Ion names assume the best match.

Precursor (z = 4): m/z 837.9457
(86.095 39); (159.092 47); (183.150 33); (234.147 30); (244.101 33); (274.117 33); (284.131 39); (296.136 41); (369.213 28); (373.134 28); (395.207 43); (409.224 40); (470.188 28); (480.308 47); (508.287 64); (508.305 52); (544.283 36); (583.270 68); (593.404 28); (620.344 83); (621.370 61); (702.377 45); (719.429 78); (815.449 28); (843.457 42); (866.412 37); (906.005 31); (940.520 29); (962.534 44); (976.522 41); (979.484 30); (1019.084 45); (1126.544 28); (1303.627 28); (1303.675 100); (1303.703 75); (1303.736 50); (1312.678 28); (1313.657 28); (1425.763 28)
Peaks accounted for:
234.15 y2 +SK
620.34 y5 +SWL
976.52 y8 +EQV
1303.68 y11 +PTE
962.53 y17^2+
373.13 b4
470.19 b5 +P
583.27 b6 +L
979.48 b10
1126.54 b11 +F
702.38 y6-NH3
544.28 y9-H2O^2+
296.14 internal-TGH
395.21 internal-VTGH
409.22 internal-TGHI
86.10 imm(L/I)
159.09 imm(W)
Best candidate: GGEEPLPEGLFWLLVTGHIPTEEQVSWLSK
Certainty: high
Chemical formula: C156H234N36O46 | Calculated mass: 3347.7078 Da | Error: +13.7 ppm | From protein: Citrate synthase, mitochondrial (CS, O75390) | Position in protein: 110-139 | Protein's organism: Homo sapiens | Measured neutral mass: 3347.754 Da

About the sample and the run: Sample species: Homo sapiens. The sample: strain: 414C2 induced pluripotent stem cell line; material: cells. The proteins were cleaved with trypsin. MS/MS acquired on TripleTOF 5600.